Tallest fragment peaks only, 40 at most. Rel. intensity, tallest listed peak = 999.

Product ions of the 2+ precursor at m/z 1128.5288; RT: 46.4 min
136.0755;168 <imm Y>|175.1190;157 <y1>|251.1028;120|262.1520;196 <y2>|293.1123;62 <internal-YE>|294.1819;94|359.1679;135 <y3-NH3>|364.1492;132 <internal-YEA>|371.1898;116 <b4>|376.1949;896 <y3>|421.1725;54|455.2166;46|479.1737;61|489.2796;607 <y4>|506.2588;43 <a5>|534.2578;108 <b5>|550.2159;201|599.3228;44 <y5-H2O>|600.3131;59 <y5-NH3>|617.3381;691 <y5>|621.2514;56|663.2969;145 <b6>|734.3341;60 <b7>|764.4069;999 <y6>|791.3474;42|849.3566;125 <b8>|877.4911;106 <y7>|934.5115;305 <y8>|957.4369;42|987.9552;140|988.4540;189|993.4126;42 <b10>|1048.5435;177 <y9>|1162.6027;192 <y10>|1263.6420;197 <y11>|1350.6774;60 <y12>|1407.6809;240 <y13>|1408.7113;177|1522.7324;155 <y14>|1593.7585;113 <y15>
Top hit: AALDYEADGSTNNGIFQINSR - 99%
Molecular formula: C95H146N28O36
Calculated monoisotopic mass: 2255.0455 Da
Error: -1.1 ppm
Explained intensity: 84%
Cleavages seen: 17 of 20
Observed mass: 2255.043 Da

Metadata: In terms of species, the sample is from Homo sapiens. MS/MS fragmentation: HCD.